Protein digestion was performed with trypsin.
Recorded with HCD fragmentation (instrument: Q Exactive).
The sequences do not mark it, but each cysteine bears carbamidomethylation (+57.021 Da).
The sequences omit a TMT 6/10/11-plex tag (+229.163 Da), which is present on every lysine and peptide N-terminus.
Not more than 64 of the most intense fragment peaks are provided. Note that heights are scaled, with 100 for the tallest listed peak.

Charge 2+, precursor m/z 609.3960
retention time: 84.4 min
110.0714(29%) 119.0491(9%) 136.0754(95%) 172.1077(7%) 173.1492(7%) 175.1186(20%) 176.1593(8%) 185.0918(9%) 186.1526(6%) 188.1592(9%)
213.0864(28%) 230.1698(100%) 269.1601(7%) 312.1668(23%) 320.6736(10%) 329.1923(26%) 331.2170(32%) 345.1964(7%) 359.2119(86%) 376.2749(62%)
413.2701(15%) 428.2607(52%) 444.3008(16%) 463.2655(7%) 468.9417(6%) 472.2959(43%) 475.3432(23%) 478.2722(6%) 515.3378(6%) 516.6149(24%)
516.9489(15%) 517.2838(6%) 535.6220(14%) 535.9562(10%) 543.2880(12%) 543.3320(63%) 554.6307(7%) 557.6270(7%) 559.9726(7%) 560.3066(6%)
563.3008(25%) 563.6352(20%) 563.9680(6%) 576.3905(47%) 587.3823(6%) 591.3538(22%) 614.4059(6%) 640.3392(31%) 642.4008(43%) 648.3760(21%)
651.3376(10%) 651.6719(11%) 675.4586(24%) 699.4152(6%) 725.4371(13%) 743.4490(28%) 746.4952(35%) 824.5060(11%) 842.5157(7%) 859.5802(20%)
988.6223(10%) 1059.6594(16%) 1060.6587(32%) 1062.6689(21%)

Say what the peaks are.
y1 at 376.27, y2 at 475.34, y3 at 576.39, y4 at 675.46, y5 at 746.50, y6 at 859.58, b1 at 359.21, b2 at 472.30, b3 at 543.33, b4 at 642.40, b5 at 743.45, b6 at 842.52, b5-H2O at 725.44, b6-H2O at 824.51, a1 at 331.22, a2 at 444.30, a3 at 515.34, a4 at 614.41, whole tag at 230.17

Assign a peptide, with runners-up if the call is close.
EIAVTVK
Estimated confidence: 99%

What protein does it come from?
T-complex protein 1 subunit eta (Cct7, P80313), residues 138 to 144.